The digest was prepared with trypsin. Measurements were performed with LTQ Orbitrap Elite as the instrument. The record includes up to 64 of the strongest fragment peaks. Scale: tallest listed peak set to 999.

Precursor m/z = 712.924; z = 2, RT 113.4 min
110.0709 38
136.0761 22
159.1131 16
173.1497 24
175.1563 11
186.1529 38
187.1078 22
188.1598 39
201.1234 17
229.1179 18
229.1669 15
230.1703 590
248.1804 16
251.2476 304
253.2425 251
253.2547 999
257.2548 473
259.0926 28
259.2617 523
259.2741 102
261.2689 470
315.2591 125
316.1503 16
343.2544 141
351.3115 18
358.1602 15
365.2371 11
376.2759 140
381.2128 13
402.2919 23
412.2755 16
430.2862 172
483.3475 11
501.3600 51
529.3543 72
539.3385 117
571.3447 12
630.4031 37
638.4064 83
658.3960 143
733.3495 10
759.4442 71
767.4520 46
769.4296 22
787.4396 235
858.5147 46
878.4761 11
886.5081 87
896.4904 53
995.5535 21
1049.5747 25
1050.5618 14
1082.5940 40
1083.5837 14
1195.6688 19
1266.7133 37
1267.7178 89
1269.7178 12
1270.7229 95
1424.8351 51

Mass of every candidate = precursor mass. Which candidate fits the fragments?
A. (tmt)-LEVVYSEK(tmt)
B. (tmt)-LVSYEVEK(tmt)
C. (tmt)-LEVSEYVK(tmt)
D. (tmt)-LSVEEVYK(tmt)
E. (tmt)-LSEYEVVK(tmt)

Selected: D, (tmt)-LSVEEVYK(tmt).

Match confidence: very high, 99%
Marked peaks: Y immonium = 136.0761, whole tag = 230.1703, a1+ = 315.2591, internal-SVE = 316.1503, b1+ = 343.2544, internal-VEE = 358.1602, y1+ = 376.2759, a2+ = 402.2919, b2-H2O+ = 412.2755, b2+ = 430.2862, a3+ = 501.3600, b3+ = 529.3543, y2+ = 539.3385, a4+ = 630.4031, y3+ = 638.4064, b4+ = 658.3960, a5+ = 759.4442, y4+ = 767.4520, b5-H2O+ = 769.4296, b5+ = 787.4396, a6+ = 858.5147, y5-H2O+ = 878.4761, b6+ = 886.5081, y5+ = 896.4904, y6+ = 995.5535, b7+ = 1049.5747, y7+ = 1082.5940, parent+ = 1424.8351